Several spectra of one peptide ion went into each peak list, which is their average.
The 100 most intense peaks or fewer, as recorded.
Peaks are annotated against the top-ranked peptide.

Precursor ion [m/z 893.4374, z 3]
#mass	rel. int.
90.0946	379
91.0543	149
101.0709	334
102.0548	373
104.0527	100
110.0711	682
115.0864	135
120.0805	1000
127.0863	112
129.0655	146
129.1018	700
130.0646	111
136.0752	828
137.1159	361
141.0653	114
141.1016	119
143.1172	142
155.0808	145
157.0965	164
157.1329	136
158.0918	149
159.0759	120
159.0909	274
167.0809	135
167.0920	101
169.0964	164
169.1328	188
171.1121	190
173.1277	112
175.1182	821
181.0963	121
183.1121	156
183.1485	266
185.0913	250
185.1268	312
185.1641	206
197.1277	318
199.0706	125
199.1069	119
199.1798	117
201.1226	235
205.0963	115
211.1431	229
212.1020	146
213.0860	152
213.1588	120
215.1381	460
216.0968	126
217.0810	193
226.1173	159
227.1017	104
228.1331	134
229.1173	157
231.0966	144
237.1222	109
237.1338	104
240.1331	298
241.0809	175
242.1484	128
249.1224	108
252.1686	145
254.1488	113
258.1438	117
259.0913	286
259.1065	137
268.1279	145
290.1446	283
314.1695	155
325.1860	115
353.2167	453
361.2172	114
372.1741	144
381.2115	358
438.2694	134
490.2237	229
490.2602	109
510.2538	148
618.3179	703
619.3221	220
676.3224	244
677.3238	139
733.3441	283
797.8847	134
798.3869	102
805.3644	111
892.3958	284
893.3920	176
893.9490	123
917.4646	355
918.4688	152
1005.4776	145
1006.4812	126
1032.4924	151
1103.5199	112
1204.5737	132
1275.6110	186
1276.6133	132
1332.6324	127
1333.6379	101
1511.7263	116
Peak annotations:
mz,ion
175.12,y1
290.14,y2
490.22,y4
618.32,y5
733.34,y6
917.46,y8
1032.49,y9
1103.52,y10
1204.57,y11
1275.61,y12
1332.63,y13
268.13,b3-NH3
381.21,b4-NH3
510.25,b5-NH3
101.07,a1
158.09,a2
242.15,internal-IGA
372.17,internal-LEE
102.05,imm E
104.05,imm M
120.08,imm F
619.32,y5+i
918.47,y8+i
1276.61,y12+i
1333.64,y13+i
Suggested sequence: QGVLEEFGVT[+42.0106]MIGATADAIDKAEDR 99%
Matched intensity: 32%
Protein: Carbamoyl phosphate synthase large chain (carB, P00968)
Location: 105-129
Order taken from the database: Q1-I12, A18-I19, A22-E23

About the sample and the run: The sample originates from Escherichia coli. Frag. method: HCD.